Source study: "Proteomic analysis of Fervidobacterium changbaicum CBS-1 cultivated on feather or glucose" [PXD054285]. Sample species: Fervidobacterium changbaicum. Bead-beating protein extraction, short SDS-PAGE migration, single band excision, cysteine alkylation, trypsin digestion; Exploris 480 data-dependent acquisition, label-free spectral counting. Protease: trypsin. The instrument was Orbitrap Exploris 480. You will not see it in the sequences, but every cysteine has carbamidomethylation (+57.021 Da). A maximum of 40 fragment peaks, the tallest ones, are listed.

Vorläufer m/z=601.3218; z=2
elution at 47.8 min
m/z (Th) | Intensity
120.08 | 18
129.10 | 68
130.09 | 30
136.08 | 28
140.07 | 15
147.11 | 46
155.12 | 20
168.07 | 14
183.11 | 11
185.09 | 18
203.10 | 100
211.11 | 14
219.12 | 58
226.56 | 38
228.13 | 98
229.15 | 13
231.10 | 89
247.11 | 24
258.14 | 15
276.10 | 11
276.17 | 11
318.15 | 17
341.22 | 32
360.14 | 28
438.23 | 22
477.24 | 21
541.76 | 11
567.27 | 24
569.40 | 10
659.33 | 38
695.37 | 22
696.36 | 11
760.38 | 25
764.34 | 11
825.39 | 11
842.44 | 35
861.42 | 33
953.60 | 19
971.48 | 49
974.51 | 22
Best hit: LNLTTPCVQR (0.90)
Monoisotopic mass: 1200.6285 Da | Error: +0.5 ppm | Explained intensity: 22% | Cleavages seen: 4 of 9 | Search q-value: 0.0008 | Protein: Lactate utilization protein (CBS1_01775, A0AAE5XAF4) | Location: 164-173 | Organism: Fervidobacterium changbaicum | Residues whose order the peaks leave open: L1-N2, P6-R10
Explained peaks:
659.33,y(5)
760.38,y(6)
861.42,y(7)
974.51,y(8)
228.13,b(2)
341.22,b(3)
211.11,b(2)-NH3